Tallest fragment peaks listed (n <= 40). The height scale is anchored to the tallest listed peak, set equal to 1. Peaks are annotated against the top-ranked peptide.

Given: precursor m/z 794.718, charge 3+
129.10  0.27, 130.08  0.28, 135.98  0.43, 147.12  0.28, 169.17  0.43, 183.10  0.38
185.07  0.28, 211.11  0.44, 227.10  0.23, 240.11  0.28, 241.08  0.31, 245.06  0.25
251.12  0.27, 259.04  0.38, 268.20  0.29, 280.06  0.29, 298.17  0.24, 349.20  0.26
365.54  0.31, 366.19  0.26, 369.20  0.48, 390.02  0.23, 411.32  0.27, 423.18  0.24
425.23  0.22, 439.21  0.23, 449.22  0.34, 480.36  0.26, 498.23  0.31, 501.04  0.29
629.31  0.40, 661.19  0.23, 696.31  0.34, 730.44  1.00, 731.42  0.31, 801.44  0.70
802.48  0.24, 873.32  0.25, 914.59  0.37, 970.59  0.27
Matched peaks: nothing assigned
Candidate: no confident match
Precursor neutral mass: 2381.132 Da

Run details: The sample was obtained from Mus musculus. The data come from Orbitrap Fusion Lumos. Low-resolution MS/MS; allow 0.5 m/z on fragment masses.